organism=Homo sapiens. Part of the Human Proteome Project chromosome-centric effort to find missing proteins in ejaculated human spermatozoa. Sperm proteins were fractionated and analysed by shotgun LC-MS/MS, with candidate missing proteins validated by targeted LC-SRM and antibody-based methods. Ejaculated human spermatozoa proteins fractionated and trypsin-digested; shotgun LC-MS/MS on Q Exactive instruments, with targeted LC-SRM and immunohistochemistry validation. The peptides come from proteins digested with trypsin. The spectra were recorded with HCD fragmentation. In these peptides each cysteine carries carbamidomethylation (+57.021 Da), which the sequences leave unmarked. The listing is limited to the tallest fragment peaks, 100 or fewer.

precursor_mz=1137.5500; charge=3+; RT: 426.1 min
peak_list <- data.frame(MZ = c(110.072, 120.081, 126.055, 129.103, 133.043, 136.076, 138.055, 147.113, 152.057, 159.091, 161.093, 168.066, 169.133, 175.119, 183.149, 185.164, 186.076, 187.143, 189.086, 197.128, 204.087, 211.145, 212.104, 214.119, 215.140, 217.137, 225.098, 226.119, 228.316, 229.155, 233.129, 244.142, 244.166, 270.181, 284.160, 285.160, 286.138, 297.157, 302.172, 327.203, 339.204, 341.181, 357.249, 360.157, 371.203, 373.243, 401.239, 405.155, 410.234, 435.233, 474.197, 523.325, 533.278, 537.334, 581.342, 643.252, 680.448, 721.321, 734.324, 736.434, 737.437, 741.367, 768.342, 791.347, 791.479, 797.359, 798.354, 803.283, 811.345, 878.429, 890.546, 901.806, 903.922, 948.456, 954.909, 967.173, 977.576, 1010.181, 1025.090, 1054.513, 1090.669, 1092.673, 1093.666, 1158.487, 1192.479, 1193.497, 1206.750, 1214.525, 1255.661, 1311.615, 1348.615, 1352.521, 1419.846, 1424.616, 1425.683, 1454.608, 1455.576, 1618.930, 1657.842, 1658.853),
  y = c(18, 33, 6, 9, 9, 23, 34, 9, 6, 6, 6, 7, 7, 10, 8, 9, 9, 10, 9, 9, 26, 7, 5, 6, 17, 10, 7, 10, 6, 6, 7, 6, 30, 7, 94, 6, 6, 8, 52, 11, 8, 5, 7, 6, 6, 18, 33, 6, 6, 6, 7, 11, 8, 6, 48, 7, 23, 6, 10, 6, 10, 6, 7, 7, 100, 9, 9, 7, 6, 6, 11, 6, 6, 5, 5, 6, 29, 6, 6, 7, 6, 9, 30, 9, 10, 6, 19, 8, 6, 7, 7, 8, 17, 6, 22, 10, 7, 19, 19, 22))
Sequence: STLVCPDCGNVSVTFDPFCYLSVPLPISHK with an M+1 precursor (fairly high) or STLVCPDCGN[Deamidated]VSVTFDPFCYLSVPLPISHK (very low)
Monoisotopic mass: 3408.6193 Da | Bond coverage: 10 of 29 | Measured neutral mass: 3409.628 Da (M+1 peak) | Order taken from the database: S1-T2, C5-Y20, P24-L25, P26-I27, S28-H29
Assigned peaks (top candidate):
m/z 791.479: y7+
m/z 284.160: b3-H2O+
m/z 302.172: b3+
m/z 581.342: y5+
m/z 401.239: b4+
m/z 120.081: imm F
m/z 977.576: y9+
m/z 136.076: imm Y
m/z 373.243: a4+
m/z 110.072: imm H
m/z 890.546: y8+
m/z 129.103: y1-H2O+
m/z 133.043: imm C(cam)
m/z 189.086: b2+
m/z 147.113: y1+
m/z 339.204: y6-NH3++
m/z 643.252: internal PDCGNV
m/z 768.342: internal PFCYLS
m/z 371.203: y3+
m/z 1090.669: y10+
m/z 360.157: internal FDP
m/z 161.093: a2+
m/z 435.233: internal PISH